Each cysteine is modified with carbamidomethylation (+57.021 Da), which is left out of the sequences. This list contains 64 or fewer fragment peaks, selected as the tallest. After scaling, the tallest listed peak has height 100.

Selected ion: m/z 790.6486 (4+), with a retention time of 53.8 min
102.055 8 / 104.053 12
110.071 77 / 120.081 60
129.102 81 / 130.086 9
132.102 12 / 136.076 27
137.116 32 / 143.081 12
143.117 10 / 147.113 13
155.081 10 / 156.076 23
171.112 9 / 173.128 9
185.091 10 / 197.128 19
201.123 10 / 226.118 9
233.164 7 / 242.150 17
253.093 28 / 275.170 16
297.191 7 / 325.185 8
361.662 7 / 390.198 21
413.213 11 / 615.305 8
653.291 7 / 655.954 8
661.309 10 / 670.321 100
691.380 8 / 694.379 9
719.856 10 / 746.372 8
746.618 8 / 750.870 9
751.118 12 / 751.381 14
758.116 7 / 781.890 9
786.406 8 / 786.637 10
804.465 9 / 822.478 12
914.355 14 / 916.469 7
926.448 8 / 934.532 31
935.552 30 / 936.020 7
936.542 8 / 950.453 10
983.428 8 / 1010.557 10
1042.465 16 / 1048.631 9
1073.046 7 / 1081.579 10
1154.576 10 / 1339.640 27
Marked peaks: 132.102 [y1 +L], 694.379 [y7], 822.478 [y8 +K], 935.552 [y9 +L], 1048.631 [y10 +I], 253.093 [b2 +HN[+0.9840]], 653.291 [b7], 804.465 [y8-H2O], 361.662 [b8-H2O²⁺], 786.406 [precursor-NH3⁴⁺], 325.185 [internal GPGI], 102.055 [imm E], 110.071 [imm H], 120.081 [imm F], 136.076 [imm Y]
Best hit: HN[+0.9840]GTGGKSIYGEKFEDENFILKHTGPGIL
Posterior probability: 0.90
Other possibilities: none
PTMs: deamidation on N2; Elemental formula: C142H215N37O45; Monoisotopic mass: 3158.5673 Da; Mass error: -0.6 ppm; Explained intensity: 29%; Backbone bonds with an ion: 7 of 28; Protein match: Peptidyl-prolyl cis-trans isomerase A (PPIA, P62937); Precursor neutral mass: 3158.565 Da; Order not fixed by the main ion series: H1-N2, G3-K7, S8-F19, H23-I28

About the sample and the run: Species sampled: Homo sapiens. Sample conditions: material: cell lysate; method: SILAC, Q Exactive; silac pair: MCF-10A vs MCF-7. The technique used to fragment the peptides was HCD.